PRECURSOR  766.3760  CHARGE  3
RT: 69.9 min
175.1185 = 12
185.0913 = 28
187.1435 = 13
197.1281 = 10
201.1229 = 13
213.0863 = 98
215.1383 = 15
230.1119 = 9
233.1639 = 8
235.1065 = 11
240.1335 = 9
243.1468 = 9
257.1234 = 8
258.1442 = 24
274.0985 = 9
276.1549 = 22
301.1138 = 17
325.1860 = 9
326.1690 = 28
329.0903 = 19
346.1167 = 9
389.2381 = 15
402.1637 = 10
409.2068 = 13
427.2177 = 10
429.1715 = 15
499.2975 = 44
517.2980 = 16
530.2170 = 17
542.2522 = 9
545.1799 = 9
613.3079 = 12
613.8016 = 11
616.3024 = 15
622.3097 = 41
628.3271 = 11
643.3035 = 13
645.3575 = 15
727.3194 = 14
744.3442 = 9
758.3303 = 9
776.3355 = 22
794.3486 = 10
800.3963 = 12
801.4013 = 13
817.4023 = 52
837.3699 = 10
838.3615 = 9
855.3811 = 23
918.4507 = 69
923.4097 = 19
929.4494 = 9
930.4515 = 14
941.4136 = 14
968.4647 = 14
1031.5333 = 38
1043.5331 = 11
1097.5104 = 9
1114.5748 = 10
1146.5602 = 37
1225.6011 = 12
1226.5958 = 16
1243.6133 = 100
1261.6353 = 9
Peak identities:
276.15  y2 +EK
389.24  y3 +I
517.30  y4 +Q
645.36  y5 +Q
817.40  y6 +D(+57.02)
409.21  y6²⁺
918.45  y7 +T
1031.53  y8 +L
1146.56  y9 +D
1243.61  y10 +P
622.31  y10²⁺
215.14  b2 +LT
794.35  b7
941.41  b8 +F
258.14  y2-H2O
628.33  y5-NH3
1225.60  y10-H2O
1226.60  y10-NH3
613.31  y10-H2O²⁺
613.80  y10-NH3²⁺
197.13  b2-H2O
325.19  b3-H2O
326.17  b3-NH3
776.34  b7-H2O
923.41  b8-H2O
187.14  a2
185.09  internal PD-CO
213.09  internal PD
230.11  internal TQ
235.11  internal FS
257.12  internal QQ
301.11  internal D(+57.02)Q
346.12  internal QGC(+57.02)
402.16  internal TD(+57.02)Q
427.22  internal PDLT
429.17  internal D(+57.02)QQ
530.22  internal TD(+57.02)QQ
542.25  internal D(+57.02)QQI
727.32  internal PDLTD(+57.02)Q
Proposed sequence: LTQGC(+57.02)FSFLPDLTD(+57.02)QQIEK
ID confidence: very likely
Mass error: +0.7 ppm
Explained intensity: 74%

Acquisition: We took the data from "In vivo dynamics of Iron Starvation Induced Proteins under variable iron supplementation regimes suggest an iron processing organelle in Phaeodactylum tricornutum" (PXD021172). The sample material stems from Phaeodactylum tricornutum. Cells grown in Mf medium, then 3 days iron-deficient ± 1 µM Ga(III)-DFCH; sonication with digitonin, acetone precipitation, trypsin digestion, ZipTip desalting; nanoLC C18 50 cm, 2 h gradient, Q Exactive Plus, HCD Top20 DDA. The sample: material: cells. Protease for the digest: trypsin. Acquisition was done on Q Exactive Plus.